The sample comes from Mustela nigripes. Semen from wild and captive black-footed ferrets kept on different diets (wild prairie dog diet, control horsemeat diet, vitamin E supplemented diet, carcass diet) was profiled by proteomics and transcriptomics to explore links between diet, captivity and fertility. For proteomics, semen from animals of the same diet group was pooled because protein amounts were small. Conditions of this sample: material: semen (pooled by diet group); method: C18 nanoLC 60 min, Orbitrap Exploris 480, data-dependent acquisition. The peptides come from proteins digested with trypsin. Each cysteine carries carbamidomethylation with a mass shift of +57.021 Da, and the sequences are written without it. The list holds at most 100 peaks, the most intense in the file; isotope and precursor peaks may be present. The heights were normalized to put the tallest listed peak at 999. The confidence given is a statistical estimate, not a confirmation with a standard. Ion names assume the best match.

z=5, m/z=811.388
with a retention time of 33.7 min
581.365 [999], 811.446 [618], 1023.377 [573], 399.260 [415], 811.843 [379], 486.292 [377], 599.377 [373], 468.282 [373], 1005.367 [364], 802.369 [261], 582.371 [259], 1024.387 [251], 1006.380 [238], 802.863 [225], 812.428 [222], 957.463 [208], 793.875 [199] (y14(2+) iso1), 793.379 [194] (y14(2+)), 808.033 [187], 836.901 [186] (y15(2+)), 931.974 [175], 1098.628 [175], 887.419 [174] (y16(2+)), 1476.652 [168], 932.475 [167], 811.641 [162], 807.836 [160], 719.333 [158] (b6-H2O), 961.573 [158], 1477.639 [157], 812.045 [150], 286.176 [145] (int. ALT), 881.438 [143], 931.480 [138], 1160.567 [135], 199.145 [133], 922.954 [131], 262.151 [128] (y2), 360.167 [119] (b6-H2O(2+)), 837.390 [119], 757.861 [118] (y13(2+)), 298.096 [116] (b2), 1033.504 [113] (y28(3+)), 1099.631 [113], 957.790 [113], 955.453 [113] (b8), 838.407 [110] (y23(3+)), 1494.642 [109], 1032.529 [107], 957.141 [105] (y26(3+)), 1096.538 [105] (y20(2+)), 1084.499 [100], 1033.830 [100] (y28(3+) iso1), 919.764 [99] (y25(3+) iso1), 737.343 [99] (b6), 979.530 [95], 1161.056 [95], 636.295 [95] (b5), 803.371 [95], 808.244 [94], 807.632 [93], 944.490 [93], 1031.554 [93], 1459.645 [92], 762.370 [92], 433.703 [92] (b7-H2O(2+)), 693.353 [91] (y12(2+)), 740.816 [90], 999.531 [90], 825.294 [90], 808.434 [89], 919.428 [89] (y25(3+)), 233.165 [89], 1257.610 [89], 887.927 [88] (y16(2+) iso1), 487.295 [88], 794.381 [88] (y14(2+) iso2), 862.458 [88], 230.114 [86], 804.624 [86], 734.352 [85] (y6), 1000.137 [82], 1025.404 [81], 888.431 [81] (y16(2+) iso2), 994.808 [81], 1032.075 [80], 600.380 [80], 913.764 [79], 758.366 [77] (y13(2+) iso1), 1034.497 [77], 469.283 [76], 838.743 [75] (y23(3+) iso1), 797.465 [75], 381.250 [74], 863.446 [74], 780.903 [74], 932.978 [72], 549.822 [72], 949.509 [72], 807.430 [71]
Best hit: HCPQLTFATQLENPSHFSALTSAEGTDLHKENTQSR (0.99)
PTMs: only the fixed ones
Calculated mass: 4051.9083 Da
Share of listed intensity explained: 21%
Backbone bonds with an ion: 15 of 35
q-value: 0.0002
Precursor neutral mass: 4051.904 Da